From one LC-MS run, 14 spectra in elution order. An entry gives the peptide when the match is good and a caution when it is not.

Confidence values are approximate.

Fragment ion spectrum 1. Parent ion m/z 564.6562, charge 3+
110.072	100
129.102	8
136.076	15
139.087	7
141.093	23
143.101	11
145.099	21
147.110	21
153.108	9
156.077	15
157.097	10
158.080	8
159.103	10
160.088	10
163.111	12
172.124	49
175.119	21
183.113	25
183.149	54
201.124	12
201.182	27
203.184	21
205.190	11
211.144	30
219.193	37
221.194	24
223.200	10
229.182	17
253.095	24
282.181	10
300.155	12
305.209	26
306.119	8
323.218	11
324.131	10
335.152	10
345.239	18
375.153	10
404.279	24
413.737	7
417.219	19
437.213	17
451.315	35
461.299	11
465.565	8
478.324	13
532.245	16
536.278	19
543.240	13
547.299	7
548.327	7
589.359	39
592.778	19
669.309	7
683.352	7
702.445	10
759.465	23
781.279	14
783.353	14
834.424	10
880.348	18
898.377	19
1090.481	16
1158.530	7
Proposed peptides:
- [iTRAQ8plex]-VGQLGVGDNN[Ammonia-loss]K[iTRAQ8plex] | unlikely
- [iTRAQ8plex]-VGQLGVGDN[Ammonia-loss]NK[iTRAQ8plex] | unlikely
Peak identities for the leading candidate: whole tag 305.209, b1 404.279, y1 451.315, b2 461.299, y2 548.327, b3 589.359, b4 702.445, b5 759.465, y5 834.424

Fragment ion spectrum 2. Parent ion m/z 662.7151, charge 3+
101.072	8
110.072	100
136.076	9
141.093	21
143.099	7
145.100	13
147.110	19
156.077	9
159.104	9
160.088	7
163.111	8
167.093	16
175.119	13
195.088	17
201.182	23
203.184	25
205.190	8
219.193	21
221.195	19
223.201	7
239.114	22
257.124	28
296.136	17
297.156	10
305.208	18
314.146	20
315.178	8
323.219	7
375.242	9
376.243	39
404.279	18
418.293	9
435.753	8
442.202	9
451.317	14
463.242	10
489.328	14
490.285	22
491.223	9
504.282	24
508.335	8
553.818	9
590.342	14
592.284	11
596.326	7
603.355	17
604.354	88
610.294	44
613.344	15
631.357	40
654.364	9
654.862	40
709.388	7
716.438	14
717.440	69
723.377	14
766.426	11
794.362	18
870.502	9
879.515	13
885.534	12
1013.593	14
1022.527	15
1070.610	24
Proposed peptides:
- [iTRAQ8plex]-VTHIDHVLGEEK[iTRAQ8plex] selected as M+1 | likely
Peak identities: imm(H) 110.072, b1 404.279, b5++ 435.753, y1 451.317, b6++ 504.282, b7++ 553.818, y4 766.426, b5 870.502, y5 879.515

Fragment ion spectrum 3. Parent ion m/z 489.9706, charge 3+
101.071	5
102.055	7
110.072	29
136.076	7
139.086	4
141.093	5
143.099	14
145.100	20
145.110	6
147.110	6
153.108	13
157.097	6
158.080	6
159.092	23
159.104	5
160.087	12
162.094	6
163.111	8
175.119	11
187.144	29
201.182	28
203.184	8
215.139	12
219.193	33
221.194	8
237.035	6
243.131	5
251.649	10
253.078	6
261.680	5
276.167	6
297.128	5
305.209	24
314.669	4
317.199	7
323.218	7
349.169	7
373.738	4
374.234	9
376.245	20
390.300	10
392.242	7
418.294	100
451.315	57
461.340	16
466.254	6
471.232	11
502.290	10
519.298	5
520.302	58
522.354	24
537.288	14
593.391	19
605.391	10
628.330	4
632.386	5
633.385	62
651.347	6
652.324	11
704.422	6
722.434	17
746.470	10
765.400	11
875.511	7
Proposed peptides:
- [iTRAQ8plex]-SQLIEAAK[iTRAQ8plex] | confident
Elemental formula: C51[13C]14H114N16[15N]2O19
Source protein: Talin-1 (C7M84_017128, A0A423SL60)
Residues: 452-459
Taxon: Penaeus vannamei
Termini: one end was not made by the enzyme
Peak identities: imm(Q) 101.071, imm(E) 102.055, y2++ 261.680, whole tag 305.209, b1 392.242, y1 451.315, b2-H2O 502.290, b2 520.302, y2 522.354, y3 593.391, a3 605.391, b3 633.385, y4-H2O 704.422, y4 722.434, b4 746.470, b5 875.511

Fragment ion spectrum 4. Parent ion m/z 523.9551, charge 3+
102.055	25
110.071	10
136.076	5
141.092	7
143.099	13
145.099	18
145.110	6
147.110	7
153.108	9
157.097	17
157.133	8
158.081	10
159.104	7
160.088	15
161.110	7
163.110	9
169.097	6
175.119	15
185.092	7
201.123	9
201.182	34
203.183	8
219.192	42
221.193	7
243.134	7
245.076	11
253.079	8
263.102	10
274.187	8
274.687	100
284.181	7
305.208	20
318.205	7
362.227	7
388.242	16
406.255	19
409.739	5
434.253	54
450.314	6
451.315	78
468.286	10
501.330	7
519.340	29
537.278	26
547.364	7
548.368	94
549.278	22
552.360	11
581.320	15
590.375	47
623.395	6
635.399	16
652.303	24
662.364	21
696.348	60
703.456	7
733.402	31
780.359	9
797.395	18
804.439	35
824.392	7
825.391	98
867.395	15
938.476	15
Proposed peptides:
- [iTRAQ8plex]-TLALSQN[Deamidated]NFTR | probable
Elemental formula: C61[13C]7H112N19[15N]O22
Peak identities: y1 175.119, whole tag 305.208, b1 406.255, b2-H2O 501.330, b2 519.340, y4 537.278, b3 590.375, y5 652.303, b4 703.456, y6 780.359, y7 867.395

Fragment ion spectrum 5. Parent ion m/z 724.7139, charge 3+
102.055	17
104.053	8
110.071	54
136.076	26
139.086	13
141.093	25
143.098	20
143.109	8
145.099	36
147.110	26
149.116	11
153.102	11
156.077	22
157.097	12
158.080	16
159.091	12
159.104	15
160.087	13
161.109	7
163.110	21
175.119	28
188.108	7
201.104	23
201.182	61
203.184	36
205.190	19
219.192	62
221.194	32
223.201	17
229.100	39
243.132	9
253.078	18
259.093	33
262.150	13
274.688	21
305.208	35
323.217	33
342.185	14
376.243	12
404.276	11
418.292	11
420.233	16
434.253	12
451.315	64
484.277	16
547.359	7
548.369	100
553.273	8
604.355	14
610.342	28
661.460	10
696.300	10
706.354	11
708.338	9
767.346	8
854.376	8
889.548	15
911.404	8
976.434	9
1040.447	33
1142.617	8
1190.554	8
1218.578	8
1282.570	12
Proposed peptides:
- [iTRAQ8plex]-EM[Oxidation]DASGELEPMLPK[iTRAQ8plex] selected as M+1 | confident
Elemental formula: C79[13C]14H155N21[15N]2O31S2
Source protein: Glutaredoxin-3 (C7M84_002948, A0A3R7P8B4)
Residues: 366-379
Taxon: Penaeus vannamei
Peak identities: imm(E) 102.055, imm(M) 104.053, y2++ 274.688, int PML 342.185, b1 434.253, y1 451.315, y2 548.369, b4 767.346, b5 854.376, y5 889.548, b6 911.404, b7 1040.447, b9-CH4SO 1218.578, b9 1282.570

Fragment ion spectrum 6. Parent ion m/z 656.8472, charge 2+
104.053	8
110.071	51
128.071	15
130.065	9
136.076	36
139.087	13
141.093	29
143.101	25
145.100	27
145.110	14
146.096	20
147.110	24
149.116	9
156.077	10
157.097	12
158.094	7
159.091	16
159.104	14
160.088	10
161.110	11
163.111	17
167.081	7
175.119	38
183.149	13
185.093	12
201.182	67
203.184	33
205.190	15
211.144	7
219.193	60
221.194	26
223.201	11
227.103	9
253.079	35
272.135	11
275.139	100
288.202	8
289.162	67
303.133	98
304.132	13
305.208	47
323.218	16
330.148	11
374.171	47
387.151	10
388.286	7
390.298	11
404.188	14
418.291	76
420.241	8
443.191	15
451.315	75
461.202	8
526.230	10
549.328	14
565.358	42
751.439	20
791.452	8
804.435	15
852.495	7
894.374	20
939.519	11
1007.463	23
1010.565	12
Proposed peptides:
- [iTRAQ8plex]-IMIMDDNR selected as M+1 | probable
Elemental formula: C47[13C]7H94N15[15N]O17S2
Source protein: Glucosylceramidase (C7M84_018093, A0A423SIH3)
Residues: 304-311
Taxon: Penaeus vannamei
Peak identities: imm(M) 104.053, y1-NH3 158.094, y1 175.119, y2-NH3 272.135, y2 289.162, a1 390.298, y3 404.188, b1 418.291, b2 549.328, y7 894.374

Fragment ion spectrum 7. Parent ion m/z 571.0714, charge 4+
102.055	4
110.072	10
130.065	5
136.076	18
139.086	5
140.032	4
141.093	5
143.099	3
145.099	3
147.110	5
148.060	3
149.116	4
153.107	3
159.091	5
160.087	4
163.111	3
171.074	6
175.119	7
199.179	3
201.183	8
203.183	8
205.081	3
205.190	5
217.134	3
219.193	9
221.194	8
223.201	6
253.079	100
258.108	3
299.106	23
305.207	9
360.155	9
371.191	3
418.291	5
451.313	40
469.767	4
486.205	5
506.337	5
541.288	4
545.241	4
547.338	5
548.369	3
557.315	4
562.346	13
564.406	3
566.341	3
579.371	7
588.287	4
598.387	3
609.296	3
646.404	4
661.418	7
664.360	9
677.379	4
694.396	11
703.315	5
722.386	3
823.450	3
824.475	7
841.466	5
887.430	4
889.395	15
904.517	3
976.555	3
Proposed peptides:
- [iTRAQ8plex]-GTITDIAHVDIEGGFK[iTRAQ8plex] | likely
Peak identities: imm(E) 102.055, imm(H) 110.072, y1 451.313, a3 548.369, b8++ 557.315, y2 598.387, b10++ 664.360, y5-H2O 823.450, y5 841.466, b7 976.555

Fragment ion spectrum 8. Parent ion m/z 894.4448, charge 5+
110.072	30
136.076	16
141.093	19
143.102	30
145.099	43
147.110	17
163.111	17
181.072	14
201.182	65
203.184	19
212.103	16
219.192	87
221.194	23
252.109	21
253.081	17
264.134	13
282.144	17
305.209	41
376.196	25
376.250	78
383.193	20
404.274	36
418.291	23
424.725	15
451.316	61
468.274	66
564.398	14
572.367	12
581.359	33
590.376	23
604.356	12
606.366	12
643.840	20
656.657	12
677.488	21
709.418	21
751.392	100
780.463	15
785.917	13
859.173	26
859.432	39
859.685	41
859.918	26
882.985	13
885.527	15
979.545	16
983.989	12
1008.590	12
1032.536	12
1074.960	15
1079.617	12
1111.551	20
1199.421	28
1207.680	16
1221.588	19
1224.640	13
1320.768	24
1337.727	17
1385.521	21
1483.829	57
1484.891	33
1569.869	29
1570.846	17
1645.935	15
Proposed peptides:
- [iTRAQ8plex]-APYDPPSPPGTPNVTEVGGDFVHLEWDK[iTRAQ8plex]PEHDGGSR selected as M+3 | possible
- [iTRAQ8plex]-APYDPPSPPGTPN[Deamidated]VTEVGGDFVHLEWDK[iTRAQ8plex]PEHDGGSR selected as M+2 | unlikely
Peak identities for the leading candidate: imm(H) 110.072, imm(Y) 136.076, y4 376.196, b1 376.250, y9++ 643.840, b4 751.392, y14++ 983.989, b7 1032.536, b8-H2O 1111.551, y19++ 1221.588

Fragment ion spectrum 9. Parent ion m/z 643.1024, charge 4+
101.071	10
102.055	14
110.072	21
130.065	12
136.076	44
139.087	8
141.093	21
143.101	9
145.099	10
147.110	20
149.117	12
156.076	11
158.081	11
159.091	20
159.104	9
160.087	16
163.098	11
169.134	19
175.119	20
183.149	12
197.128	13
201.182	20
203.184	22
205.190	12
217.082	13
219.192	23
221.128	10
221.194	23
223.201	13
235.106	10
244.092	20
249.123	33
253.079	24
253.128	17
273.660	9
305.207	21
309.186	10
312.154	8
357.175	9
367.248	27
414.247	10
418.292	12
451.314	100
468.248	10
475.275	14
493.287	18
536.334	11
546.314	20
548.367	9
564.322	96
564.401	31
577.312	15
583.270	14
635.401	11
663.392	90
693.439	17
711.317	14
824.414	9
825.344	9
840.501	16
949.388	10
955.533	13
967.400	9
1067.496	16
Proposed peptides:
- [iTRAQ8plex]-STAVPVN[Deamidated]GVDQLQDFELK[iTRAQ8plex] | probable
Elemental formula: C100[13C]14H185N27[15N]2O37
Source protein: Putative cadherin-23-like (C7M84_004532, A0A3R7QF57)
Residues: 170-187
Taxon: Penaeus vannamei
Peak identities: imm(Q) 101.071, imm(E) 102.055, whole tag 305.207, int PVN[Deamidated] 312.154, int DQL 357.175, y1 451.314, b2-H2O 475.275, b2 493.287, a3 536.334, b3-H2O 546.314, b3 564.322, y2 564.401, int PVN[Deamidated]GVD 583.270, a4 635.401, b4 663.392, y3 693.439, y4 840.501, y5 955.533

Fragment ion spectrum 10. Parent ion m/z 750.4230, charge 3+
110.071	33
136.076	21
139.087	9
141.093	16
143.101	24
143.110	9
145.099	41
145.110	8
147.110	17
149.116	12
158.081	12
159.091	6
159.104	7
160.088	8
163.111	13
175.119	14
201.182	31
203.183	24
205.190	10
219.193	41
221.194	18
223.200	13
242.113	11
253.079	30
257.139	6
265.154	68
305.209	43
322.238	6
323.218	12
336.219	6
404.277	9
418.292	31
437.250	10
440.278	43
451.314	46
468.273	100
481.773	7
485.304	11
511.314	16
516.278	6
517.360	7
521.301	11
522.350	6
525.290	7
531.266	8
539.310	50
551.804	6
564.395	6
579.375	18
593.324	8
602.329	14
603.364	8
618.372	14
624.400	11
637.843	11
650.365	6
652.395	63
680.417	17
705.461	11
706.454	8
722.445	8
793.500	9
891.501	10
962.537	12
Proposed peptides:
- [iTRAQ8plex]-IVTDSAASATAYLTGAK[iTRAQ8plex] selected as M+1 | confident
Elemental formula: C85[13C]14H166N24[15N]2O32
Peak identities: imm(Y) 136.076, whole tag 305.209, b1 418.292, y1 451.314, b2 517.360, y2 522.350, y3 579.375, y4 680.417, y5 793.500, b6 891.501, b7 962.537

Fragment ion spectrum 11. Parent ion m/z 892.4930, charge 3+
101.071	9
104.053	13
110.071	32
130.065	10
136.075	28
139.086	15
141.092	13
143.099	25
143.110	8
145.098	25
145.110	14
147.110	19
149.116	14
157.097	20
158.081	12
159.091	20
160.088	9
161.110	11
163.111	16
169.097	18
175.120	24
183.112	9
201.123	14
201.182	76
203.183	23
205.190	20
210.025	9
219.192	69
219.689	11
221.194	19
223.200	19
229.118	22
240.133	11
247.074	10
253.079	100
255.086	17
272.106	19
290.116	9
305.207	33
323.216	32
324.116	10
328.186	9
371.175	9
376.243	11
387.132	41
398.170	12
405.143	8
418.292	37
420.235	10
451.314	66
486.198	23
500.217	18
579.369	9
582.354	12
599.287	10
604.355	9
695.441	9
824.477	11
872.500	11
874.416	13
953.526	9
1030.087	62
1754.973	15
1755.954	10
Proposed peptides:
- IDMGTVPAFSGLTK[iTRAQ8plex]EELMK[iTRAQ8plex] | probable
Elemental formula: C105[13C]14H199N27[15N]2O35S2
Source protein: 4F2 cell-surface antigen heavy chain (C7M84_018064, A0A3R7PZ26)
Residues: 34-52
Taxon: Penaeus vannamei
Peak identities: imm(M) 104.053, a2 201.123, b2 229.118, y1 451.314, b5-H2O 500.217, y2 582.354, b6-H2O 599.287, y3 695.441, y4 824.477, y10++ 872.500, y5 953.526, y13++ 1030.087

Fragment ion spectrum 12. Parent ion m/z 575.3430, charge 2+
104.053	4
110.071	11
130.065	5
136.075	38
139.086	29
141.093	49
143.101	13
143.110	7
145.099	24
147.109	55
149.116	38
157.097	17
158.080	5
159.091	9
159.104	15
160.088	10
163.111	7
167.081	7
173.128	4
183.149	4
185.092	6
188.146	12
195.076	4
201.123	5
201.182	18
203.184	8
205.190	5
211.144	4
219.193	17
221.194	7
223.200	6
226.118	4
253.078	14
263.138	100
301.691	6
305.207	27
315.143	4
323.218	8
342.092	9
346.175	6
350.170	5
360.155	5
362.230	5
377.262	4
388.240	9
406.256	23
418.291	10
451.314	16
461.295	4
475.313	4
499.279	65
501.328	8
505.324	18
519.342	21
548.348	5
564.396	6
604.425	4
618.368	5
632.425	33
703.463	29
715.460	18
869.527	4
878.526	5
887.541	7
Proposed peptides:
- [iTRAQ8plex]-TILAPSPF | confident
Elemental formula: C48[13C]7H88N11[15N]O14
Source protein: Uncharacterized protein (C7M84_007933, A0A3R7SSY1)
Residues: 46-53
Taxon: Penaeus vannamei
Termini: one end was not made by the enzyme
Peak identities: y2 263.138, y3 350.170, b1 406.256, b2-H2O 501.328, b2 519.342, a3 604.425, b3 632.425, b4 703.463, b6 887.541

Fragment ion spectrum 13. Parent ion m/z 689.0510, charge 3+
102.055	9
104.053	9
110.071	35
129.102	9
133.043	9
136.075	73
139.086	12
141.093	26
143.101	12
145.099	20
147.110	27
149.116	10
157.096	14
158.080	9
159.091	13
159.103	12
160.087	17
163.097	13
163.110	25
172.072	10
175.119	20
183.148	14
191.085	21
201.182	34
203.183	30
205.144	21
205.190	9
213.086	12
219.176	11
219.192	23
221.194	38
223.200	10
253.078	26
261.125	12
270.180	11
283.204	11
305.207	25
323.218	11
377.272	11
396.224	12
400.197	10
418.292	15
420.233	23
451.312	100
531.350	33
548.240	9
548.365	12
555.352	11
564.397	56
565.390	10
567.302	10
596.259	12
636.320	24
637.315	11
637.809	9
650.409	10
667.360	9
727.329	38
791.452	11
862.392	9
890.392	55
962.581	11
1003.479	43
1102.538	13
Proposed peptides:
- [iTRAQ8plex]-DFC[Carbamidomethyl]YLVNGNLLK[iTRAQ8plex] selected as M+1 | confident
Elemental formula: C80[13C]14H150N22[15N]2O25S
Peak identities: imm(C(cam)) 133.043, imm(Y) 136.075, whole tag 305.207, b1 420.233, y1 451.312, y2 564.397, b2 567.302, b3 727.329, a4 862.392, b4 890.392, y6 962.581, b5 1003.479, b6 1102.538

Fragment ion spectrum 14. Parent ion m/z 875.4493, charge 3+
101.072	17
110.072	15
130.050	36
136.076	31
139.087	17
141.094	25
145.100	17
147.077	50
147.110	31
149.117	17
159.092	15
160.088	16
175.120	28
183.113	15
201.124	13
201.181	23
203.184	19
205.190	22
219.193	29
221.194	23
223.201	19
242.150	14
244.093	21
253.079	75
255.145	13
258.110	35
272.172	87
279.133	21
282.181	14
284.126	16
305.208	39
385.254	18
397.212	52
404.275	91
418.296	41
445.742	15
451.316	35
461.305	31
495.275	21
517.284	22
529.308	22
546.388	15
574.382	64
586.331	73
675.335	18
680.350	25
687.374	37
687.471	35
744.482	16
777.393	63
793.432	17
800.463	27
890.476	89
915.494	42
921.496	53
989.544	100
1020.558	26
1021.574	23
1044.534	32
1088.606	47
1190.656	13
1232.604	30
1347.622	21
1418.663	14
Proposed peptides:
- [iTRAQ8plex]-IEDDIVVTANGM[Oxidation]EDLTGGSIPR selected as M+2 | probable
- [iTRAQ8plex]-IEDDIVVTAN[Deamidated]GM[Oxidation]EDLTGGSIPR selected as M+1 | unlikely
Elemental formula: C103[13C]7H184N29[15N]O41S
Source protein: Peptidase M24 domain-containing protein (C7M84_016421, A0A423SMZ4)
Residues: 317-338
Taxon: Penaeus vannamei
Peak identities for the leading candidate: y1 175.120, y2-NH3 255.145, y2 272.172, y3 385.254, b1 418.296, y5 529.308, y6 586.331, y7 687.374, b4 777.393, y8 800.463, b5 890.476, y9 915.494, b6 989.544, y10 1044.534, b7 1088.606

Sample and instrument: organism=Penaeus vannamei. Conditions of this sample: material: hepatopancreas; treatment: white spot syndrome virus infection; time: 12 h post infection. Proteins were subjected to digestion with trypsin. The instrument used was Q Exactive HF.